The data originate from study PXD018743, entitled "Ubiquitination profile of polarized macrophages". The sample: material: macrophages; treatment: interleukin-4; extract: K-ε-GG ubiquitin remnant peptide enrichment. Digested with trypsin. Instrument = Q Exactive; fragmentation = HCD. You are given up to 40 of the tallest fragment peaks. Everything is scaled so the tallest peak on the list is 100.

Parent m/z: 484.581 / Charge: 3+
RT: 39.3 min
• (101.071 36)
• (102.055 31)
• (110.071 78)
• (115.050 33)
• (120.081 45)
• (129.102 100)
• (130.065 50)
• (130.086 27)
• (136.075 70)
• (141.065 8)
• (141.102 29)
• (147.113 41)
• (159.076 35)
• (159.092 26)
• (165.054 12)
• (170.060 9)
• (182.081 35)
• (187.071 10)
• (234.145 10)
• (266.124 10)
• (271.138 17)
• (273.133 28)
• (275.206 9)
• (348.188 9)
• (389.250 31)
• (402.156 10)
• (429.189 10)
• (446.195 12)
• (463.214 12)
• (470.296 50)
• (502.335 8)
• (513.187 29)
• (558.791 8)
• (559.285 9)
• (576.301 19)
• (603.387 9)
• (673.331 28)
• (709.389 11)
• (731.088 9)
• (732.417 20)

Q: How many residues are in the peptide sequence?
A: 10 residues in total.

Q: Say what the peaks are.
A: 101.071 imm(Q), 102.055 imm(E), 129.102 y1-H2O+, 130.086 y1-NH3+, 136.075 imm(Y), 147.113 y1+, 159.092 imm(W), 273.133 a2+, 389.250 y2+, 429.189 b3+, 502.335 y3+, 576.301 y8++, 603.387 y4+

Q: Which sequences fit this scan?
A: NWQYQETIK[+114.0429]K (99%)

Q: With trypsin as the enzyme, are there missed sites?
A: Count: 0.

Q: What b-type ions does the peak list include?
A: b3.

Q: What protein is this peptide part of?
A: 26S proteasome non-ATPase regulatory subunit 6 (Psmd6, Q99JI4), residues 363 to 372.

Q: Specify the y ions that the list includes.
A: y1, y2, y3, y4 and y8.